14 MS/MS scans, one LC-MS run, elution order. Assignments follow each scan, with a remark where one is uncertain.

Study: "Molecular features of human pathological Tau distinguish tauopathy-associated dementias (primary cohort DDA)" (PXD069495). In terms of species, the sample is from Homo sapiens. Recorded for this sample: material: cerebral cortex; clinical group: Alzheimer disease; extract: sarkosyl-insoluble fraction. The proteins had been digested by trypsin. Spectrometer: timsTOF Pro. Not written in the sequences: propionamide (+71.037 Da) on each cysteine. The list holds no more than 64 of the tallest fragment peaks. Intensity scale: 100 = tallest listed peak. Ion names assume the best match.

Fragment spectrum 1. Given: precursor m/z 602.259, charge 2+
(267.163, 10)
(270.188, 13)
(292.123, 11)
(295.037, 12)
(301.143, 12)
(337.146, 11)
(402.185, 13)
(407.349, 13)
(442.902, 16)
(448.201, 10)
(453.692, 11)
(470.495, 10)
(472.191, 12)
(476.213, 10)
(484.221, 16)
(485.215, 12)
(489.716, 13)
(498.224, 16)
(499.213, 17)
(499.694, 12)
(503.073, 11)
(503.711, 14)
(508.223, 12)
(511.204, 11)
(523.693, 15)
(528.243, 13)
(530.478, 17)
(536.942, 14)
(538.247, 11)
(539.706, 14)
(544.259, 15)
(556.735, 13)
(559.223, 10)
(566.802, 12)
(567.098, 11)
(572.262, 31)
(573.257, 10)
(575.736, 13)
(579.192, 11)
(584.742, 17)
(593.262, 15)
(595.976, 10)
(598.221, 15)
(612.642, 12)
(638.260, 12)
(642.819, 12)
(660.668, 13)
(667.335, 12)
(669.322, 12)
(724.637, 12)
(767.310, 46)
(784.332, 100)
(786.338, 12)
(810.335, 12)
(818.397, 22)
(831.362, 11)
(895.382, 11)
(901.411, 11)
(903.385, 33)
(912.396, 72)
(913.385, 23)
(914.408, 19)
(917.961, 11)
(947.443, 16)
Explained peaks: b6 at 784.332 | b7 at 912.396 | b6-NH3 at 767.310 | y8 at 903.385 | b4 at 572.262 | int RDPD at 484.221 | b8-H2O(2+) at 498.224 | b5 at 669.322 | b7-NH3 at 895.382
What it could be: {"NWRDPDQTDG": 0.98}

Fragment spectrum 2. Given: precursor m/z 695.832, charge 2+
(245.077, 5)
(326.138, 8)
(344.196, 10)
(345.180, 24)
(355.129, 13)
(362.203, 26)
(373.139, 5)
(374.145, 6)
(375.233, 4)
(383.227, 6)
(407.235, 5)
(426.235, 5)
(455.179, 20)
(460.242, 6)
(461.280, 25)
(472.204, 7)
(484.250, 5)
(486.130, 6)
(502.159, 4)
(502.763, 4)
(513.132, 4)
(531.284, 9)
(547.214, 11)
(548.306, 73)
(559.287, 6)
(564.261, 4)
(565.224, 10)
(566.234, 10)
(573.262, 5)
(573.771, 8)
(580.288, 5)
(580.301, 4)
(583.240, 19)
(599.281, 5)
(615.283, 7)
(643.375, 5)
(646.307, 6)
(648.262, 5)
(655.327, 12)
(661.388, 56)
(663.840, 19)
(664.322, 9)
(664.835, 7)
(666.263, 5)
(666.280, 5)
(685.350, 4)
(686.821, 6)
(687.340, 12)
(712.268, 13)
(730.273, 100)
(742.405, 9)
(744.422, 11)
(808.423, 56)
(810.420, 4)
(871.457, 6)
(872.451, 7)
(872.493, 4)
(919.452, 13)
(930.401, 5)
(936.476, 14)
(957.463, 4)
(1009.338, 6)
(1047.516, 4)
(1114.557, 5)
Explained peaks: b6 at 730.273 | y5 at 548.306 | y7 at 808.423 | y6 at 661.388 | y3 at 362.203 | y4 at 461.280 | y3-NH3 at 345.180 | b4 at 455.179 | b5 at 583.240 | y8 at 936.476 | b6-H2O at 712.268 | y8-NH3 at 919.452 | y3-H2O at 344.196 | b5-H2O at 565.224 | y5-NH3 at 531.284 | b3 at 326.138 | int VDEQ at 472.204 | prec-H2O(2+) at 686.821 | int DEQ at 373.139 | y6-H2O at 643.375 | b6-CH4SO at 666.280 | int DE at 245.077 | b8 at 930.401 | y9-H2O at 1047.516
What it could be: {"[Glu->pyro-Glu]-EVDEQM[Oxidation]LSVQSK": 0.75}

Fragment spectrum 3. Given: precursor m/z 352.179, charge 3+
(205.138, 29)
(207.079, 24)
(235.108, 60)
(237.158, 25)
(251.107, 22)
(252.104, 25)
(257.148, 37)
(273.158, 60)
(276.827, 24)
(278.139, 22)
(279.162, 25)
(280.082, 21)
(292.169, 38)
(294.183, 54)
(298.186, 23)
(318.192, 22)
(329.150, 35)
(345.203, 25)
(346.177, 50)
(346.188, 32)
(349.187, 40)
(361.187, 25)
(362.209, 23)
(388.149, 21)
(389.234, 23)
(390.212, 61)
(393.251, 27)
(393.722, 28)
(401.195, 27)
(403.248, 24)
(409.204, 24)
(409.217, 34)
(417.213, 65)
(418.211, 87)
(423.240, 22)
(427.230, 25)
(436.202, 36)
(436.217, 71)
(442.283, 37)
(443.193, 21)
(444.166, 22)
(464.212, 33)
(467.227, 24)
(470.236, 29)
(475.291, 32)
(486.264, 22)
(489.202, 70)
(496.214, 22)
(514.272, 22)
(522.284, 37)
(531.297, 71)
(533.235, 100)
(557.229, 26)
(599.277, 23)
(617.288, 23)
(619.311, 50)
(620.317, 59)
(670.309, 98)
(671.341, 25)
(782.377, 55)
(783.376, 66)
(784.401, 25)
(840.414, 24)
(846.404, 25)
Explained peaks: no assignments
What it could be: not identified

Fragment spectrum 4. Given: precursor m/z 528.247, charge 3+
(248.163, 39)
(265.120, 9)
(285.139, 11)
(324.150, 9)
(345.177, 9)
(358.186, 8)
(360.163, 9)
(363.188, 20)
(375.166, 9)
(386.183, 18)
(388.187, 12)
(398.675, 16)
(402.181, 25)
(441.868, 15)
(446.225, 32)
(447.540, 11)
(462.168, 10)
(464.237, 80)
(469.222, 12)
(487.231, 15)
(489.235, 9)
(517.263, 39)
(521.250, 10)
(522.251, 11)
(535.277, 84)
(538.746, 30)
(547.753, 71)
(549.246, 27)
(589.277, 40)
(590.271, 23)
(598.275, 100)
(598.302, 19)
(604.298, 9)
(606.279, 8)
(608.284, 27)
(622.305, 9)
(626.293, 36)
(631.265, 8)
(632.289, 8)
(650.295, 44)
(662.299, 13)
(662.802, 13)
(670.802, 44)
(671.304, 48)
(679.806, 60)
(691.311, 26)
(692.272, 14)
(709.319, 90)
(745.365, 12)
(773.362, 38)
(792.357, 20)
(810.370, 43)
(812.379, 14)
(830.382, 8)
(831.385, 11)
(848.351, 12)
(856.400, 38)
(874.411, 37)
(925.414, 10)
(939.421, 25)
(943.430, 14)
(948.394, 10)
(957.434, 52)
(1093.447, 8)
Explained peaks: no assignments
What it could be: no confident match

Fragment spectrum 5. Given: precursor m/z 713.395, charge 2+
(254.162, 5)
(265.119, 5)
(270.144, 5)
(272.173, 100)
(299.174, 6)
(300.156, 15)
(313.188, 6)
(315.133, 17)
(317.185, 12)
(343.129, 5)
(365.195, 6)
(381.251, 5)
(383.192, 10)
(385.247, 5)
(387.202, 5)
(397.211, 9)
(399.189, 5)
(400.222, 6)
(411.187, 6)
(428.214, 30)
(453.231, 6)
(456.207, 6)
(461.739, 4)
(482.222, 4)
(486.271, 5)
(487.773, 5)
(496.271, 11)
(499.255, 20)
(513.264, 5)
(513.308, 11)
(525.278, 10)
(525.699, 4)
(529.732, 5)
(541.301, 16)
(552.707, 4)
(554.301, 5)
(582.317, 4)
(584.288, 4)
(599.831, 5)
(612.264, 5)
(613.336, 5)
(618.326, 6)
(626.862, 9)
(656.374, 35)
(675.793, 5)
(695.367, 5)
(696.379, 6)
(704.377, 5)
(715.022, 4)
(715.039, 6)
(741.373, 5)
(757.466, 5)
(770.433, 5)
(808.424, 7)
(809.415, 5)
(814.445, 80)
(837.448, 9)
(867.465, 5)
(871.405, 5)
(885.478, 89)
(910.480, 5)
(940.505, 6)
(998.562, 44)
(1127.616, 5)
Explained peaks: y2 at 272.173 | y9 at 885.478 | y8 at 814.445 | y10 at 998.562 | y6 at 656.374 | b4 at 428.214 | b5 at 541.301 | b3 at 300.156 | y7-NH3 at 696.379 | b10 at 940.505 | a4 at 400.222 | b4-NH3 at 411.187 | int AQL at 313.188 | b7-H2O at 695.367 | y9-H2O at 867.465 | y4 at 486.271 | y2-H2O at 254.162 | prec-H2O(2+) at 704.377 | y3 at 387.202 | b9-H2O at 809.415 | y5-NH3 at 582.317
What it could be: {"LDAQLATGGIVDPR": 0.99}

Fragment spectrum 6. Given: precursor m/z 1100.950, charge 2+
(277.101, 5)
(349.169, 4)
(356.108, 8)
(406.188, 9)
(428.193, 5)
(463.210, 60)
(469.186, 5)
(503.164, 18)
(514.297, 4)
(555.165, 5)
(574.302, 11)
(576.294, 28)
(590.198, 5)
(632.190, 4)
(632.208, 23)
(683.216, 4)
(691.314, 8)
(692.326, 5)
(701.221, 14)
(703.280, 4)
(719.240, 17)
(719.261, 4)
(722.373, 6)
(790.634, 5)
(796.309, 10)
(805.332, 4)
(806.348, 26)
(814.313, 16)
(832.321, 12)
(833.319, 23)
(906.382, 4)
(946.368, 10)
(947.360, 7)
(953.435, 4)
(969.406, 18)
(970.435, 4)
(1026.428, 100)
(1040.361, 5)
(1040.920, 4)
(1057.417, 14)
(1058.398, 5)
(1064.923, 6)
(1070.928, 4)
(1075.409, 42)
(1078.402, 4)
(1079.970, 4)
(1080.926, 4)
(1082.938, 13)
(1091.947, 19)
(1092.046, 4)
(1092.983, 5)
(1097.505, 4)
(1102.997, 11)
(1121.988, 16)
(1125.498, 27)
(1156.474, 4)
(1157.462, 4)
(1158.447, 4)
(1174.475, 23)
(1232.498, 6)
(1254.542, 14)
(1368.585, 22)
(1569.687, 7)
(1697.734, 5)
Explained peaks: y9 at 1026.428 | y4 at 463.210 | b9 at 1075.409 | y5 at 576.294 | y10 at 1125.498 | y7 at 806.348 | b5 at 632.208 | b7+i at 833.319 | b10 at 1174.475 | y12 at 1368.585 | prec-NH3(2+) at 1091.947 | b4 at 503.164 | y8 at 969.406 | b6 at 719.240 | b7-H2O at 814.313 | y11 at 1254.542 | b6-H2O at 701.221 | b7 at 832.321 | b8 at 946.368 | y3 at 406.188 | y6 at 691.314 | b3-H2O at 356.108 | b9-NH3 at 1058.398 | y15 at 1697.734 | b10-H2O at 1156.474 | y2 at 349.169 | b10-NH3 at 1157.462
What it could be: {"EDEEESLNEVGYDDIGGCR isolated at M+1": 0.90}

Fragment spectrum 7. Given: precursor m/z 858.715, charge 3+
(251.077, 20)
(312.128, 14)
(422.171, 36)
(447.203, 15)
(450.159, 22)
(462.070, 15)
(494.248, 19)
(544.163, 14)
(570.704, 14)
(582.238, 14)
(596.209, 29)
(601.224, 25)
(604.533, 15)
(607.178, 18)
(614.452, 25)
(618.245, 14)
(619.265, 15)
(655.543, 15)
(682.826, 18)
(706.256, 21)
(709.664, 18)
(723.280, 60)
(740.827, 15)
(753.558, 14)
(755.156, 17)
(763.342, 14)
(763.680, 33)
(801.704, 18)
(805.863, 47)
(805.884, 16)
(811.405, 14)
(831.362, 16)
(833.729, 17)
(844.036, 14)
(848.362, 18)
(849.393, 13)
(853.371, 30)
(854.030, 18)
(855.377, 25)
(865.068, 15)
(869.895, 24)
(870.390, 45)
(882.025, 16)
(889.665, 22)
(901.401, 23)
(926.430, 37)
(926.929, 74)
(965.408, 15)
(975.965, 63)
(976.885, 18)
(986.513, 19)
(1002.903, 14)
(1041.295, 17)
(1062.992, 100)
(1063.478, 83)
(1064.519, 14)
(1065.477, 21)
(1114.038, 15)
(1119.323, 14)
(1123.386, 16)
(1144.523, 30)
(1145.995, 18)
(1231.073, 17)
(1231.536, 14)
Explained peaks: y17(2+) at 1062.992 | y15(2+)+i at 926.929 | y16(2+) at 975.965 | b6 at 723.280 | y13(2+) at 805.863 | y14(2+)+i at 870.390 | y15(2+) at 926.430 | a4 at 422.171 | y18(2+) at 1144.523 | y14(2+) at 869.895 | b4 at 450.159 | b6-NH3 at 706.256 | y11(2+) at 682.826 | b5-NH3 at 607.178
What it could be: {"N[Deamidated]GNYCVLQMDQSYKPDENEVR": 0.80, "NGN[Deamidated]YCVLQMDQSYKPDENEVR": 0.05}
The site of the modification is ambiguous.

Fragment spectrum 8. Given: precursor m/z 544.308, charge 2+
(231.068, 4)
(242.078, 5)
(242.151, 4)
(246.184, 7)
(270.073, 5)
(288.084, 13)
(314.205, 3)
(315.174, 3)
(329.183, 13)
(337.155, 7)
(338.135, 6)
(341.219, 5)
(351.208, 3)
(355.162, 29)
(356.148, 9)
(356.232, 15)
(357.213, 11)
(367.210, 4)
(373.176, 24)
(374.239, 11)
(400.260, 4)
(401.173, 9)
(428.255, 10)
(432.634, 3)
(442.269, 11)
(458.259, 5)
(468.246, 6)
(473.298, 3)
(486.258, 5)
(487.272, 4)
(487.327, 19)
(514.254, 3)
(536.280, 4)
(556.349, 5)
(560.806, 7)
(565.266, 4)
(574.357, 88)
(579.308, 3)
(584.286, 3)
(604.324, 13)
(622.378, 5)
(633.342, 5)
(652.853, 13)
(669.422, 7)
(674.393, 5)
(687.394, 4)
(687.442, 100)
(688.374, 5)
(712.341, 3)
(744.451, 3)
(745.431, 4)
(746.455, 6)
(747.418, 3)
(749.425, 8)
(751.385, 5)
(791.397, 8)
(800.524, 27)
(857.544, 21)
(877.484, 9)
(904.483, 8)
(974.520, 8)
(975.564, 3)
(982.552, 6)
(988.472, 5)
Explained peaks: y6 at 687.442 | y5 at 574.357 | y7 at 800.524 | a4 at 373.176 | y8 at 857.544 | y4 at 487.327 | y3-H2O at 356.232 | b3 at 288.084 | int SLQ at 329.183 | y3 at 374.239 | y3-NH3 at 357.213 | int ISLQ at 442.269 | int SLQV at 428.255 | b4 at 401.173 | y2 at 246.184 | y6-H2O at 669.422 | a5 at 486.258 | b3-H2O at 270.073 | y5-H2O at 556.349 | int LQV at 341.219 | int LQ at 242.151 | b5 at 514.254
What it could be: {"DDGLISLQVK": 0.99}

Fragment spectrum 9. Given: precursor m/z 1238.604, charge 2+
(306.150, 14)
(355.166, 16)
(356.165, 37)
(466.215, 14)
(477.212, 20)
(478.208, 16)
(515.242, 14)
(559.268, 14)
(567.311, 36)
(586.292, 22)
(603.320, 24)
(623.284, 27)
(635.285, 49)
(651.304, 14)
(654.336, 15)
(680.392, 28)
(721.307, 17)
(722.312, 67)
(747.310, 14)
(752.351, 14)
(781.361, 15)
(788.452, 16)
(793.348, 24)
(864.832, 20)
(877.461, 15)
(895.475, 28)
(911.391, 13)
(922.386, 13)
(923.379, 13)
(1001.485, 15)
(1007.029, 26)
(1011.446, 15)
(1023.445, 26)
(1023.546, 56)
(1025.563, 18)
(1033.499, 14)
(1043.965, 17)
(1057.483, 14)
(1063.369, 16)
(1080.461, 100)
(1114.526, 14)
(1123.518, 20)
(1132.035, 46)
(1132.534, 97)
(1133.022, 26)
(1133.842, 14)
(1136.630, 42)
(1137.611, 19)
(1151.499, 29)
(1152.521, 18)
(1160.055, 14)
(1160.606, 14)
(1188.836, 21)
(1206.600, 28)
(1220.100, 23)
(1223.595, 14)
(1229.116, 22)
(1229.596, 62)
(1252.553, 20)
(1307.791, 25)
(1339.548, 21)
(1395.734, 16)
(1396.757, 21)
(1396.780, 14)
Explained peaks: no assignments
What it could be: no confident match

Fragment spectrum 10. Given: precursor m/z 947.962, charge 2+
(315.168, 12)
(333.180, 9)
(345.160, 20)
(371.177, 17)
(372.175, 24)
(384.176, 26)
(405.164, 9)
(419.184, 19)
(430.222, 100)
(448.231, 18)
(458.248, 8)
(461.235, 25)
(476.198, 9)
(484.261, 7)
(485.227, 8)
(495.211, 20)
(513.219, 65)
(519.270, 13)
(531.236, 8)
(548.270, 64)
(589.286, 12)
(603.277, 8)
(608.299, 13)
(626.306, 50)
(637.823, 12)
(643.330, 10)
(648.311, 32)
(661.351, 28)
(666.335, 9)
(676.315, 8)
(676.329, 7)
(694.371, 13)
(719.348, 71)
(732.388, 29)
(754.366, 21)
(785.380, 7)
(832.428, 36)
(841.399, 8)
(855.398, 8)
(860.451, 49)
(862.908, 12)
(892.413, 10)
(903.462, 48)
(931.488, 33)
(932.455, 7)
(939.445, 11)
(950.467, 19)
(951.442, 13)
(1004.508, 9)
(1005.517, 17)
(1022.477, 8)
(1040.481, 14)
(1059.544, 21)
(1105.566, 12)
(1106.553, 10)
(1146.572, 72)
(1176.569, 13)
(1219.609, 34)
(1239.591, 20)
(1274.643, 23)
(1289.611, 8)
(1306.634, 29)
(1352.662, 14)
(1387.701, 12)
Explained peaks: y3-H2O at 430.222 | y6 at 719.348 | y8 at 903.462 | y7 at 832.428 | y11 at 1219.609 | y5 at 648.311 | y12 at 1306.634 | b3 at 345.160 | y3 at 448.231 | b11 at 1176.569 | y4 at 519.270 | b5 at 589.286 | y15(2+) at 862.908 | y10 at 1105.566 | int LSN at 315.168 | prec-NH3(2+) at 939.445 | b4 at 476.198 | y9 at 1004.508 | int VCM at 405.164 | b6 at 676.315 | y12-NH3 at 1289.611
What it could be: {"AVCMLSNTTAIAEAW[Oxidation]AR": 0.70}

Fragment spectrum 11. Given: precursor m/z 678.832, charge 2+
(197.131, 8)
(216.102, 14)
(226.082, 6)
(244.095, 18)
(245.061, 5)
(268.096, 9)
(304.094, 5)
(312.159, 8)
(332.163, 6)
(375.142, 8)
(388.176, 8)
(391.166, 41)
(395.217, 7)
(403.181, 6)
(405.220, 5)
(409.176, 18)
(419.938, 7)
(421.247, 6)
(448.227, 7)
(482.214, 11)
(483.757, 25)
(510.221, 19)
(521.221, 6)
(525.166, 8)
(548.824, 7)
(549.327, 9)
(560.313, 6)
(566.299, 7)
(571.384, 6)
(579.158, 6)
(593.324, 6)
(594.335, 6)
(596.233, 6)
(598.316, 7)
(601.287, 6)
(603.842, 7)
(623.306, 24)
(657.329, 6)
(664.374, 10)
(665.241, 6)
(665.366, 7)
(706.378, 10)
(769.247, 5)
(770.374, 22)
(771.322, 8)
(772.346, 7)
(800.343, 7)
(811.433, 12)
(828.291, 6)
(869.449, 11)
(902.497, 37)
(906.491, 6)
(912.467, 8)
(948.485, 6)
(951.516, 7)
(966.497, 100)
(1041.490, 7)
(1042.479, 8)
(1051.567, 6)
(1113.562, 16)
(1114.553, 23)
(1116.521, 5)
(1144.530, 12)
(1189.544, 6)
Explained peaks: y8 at 966.497 | b3 at 391.166 | y8-CH4SO at 902.497 | y8(2+) at 483.757 | y5 at 623.306 | y6 at 770.374 | y4 at 510.221 | b2 at 244.095 | y3 at 409.176 | y9 at 1113.562 | a2 at 216.102 | y7 at 869.449 | y6-CH4SO at 706.378 | y5(2+) at 312.159 | int PV at 197.131 | b8 at 948.485 | b2-H2O at 226.082
What it could be: {"NEFPVFITM[Oxidation]DK": 0.99}

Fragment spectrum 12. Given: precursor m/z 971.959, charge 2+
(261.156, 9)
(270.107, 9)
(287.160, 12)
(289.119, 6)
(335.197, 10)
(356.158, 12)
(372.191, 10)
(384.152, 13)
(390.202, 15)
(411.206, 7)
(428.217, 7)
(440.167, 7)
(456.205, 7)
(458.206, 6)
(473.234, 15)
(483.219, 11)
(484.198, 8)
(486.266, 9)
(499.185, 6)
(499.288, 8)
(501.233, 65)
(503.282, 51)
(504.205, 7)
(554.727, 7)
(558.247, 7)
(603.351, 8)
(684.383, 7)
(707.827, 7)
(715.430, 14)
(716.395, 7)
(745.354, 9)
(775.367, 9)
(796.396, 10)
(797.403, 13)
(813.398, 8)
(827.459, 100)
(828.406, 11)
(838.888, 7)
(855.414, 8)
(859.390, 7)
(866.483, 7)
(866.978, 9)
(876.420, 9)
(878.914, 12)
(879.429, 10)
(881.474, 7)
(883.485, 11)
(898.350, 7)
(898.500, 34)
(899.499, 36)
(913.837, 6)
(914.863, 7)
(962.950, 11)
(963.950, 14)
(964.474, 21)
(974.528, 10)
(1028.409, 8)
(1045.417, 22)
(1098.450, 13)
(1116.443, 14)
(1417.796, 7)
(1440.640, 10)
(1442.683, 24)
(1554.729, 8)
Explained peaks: y7 at 827.459 | b5 at 501.233 | y4 at 503.282 | y8+i at 899.499 | y8 at 898.500 | y14 at 1442.683 | b11 at 1045.417 | a5 at 473.234 | y3 at 390.202 | b12 at 1116.443 | b12-H2O at 1098.450 | b4-H2O at 384.152 | y17(2+) at 878.914 | b5-H2O at 483.219 | prec-H2O(2+) at 962.950 | y16(2+) at 828.406 | y3-H2O at 372.191 | b15 at 1440.640 | y2 at 261.156 | b3-H2O at 270.107 | b5-NH3 at 484.198 | b11-NH3 at 1028.409 | b10 at 898.350 | b6 at 558.247 | y8-NH3 at 881.474
What it could be: {"DATNVGD[Dehydrated]EGGFAPNILENK": 0.50, "DATNVGDE[Dehydrated]GGFAPNILENK": 0.35}
The site of the modification is ambiguous.

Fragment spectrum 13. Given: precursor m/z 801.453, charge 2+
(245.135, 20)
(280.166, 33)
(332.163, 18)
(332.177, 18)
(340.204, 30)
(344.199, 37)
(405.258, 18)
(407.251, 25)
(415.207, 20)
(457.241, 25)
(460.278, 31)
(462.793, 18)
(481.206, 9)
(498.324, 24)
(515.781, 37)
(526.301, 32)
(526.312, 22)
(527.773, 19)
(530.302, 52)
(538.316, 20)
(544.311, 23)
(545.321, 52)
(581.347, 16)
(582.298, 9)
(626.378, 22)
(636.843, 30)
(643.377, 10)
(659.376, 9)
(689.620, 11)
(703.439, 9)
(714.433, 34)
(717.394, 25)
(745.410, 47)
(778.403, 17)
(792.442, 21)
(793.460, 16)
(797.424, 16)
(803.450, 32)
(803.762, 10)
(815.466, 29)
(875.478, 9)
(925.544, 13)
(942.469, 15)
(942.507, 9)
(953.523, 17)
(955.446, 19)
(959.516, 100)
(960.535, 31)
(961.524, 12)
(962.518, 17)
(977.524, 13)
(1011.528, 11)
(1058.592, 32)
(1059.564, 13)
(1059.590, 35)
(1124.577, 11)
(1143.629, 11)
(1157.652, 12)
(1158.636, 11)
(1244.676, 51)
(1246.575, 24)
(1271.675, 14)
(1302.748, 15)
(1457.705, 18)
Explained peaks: y9 at 959.516 | y12 at 1244.676 | y10+i at 1059.590 | b5-H2O at 526.301 | y10 at 1058.592 | y4 at 460.278 | b3-H2O at 340.204 | y7 at 815.466 | b5 at 544.311 | prec-H2O(2+) at 792.442 | int PFS at 332.163 | y11 at 1157.652 | b10-H2O at 1011.528 | b6 at 643.377 | y9-NH3 at 942.507
What it could be: {"IPFSVVGSNQLIEAK": 0.90}

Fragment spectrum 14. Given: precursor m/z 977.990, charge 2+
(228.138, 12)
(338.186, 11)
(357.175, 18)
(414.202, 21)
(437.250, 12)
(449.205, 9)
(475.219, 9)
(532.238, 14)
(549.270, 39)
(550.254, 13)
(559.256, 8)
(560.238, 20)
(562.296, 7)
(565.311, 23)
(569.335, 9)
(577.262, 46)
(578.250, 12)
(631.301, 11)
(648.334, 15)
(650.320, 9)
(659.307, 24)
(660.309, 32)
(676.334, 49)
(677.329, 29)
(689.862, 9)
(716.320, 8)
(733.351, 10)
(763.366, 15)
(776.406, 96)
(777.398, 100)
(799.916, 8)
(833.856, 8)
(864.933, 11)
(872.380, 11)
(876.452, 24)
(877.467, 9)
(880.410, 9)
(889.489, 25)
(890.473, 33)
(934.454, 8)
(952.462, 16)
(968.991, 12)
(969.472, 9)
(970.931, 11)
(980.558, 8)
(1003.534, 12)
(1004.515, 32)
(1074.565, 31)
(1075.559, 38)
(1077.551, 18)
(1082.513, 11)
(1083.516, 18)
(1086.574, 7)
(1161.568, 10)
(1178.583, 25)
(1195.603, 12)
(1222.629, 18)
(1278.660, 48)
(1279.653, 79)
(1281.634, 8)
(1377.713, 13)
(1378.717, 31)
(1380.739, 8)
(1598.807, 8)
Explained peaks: y6 at 777.398 | y11 at 1279.653 | b6 at 676.334 | b5 at 577.262 | a5 at 549.270 | y9 at 1075.559 | y7 at 890.473 | y8 at 1004.515 | y12 at 1378.717 | b11 at 1178.583 | b6-NH3 at 659.307 | y4 at 565.311 | b4 at 414.202 | b5-NH3 at 560.238 | y10 at 1222.629 | b3 at 357.175 | a6 at 648.334 | prec-H2O(2+) at 968.991 | y3 at 437.250 | b2 at 228.138 | y2 at 338.186 | b11-NH3 at 1161.568 | b7 at 733.351 | int EGYV at 449.205 | b8 at 880.410 | y12(2+) at 689.862 | prec-NH3(2+) at 969.472 | b7-NH3 at 716.320 | y14 at 1598.807 | y14(2+) at 799.916 | b5-H2O at 559.256
What it could be: {"NLEGYVGFANLPN[Deamidated]QVYR": 0.85, "NLEGYVGFAN[Deamidated]LPNQVYR": 0.10}
The site of the modification is ambiguous.